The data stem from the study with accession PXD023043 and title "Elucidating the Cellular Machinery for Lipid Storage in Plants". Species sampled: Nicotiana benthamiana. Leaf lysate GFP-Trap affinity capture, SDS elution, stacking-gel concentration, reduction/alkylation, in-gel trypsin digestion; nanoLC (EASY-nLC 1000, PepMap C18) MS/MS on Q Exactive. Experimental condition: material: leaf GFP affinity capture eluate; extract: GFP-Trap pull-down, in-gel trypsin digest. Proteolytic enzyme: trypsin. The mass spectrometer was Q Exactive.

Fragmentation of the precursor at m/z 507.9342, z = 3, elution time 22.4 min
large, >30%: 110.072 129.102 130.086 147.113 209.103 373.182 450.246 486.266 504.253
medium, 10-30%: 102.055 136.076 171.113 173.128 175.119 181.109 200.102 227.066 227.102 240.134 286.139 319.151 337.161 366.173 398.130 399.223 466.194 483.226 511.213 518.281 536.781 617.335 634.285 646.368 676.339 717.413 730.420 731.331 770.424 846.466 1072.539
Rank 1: HAQLPEEAKELEK 99%
Mods: none
Chemical formula: C66H108N18O23
Calculated monoisotopic mass: 1520.7835 Da
Mass error: -1.8 ppm
Neutral mass: 1520.781 Da
Identified fragments: imm E 102.055; imm H 110.072; y1-H2O 129.102; y1-NH3 130.086; y1 147.113; a2 181.109; b2 209.103; b3-H2O 319.151; b3 337.161; b4 450.246; y4 518.281; y9++ 536.781; y5 646.368; b6 676.339; y6 717.413; y7 846.466; y9 1072.539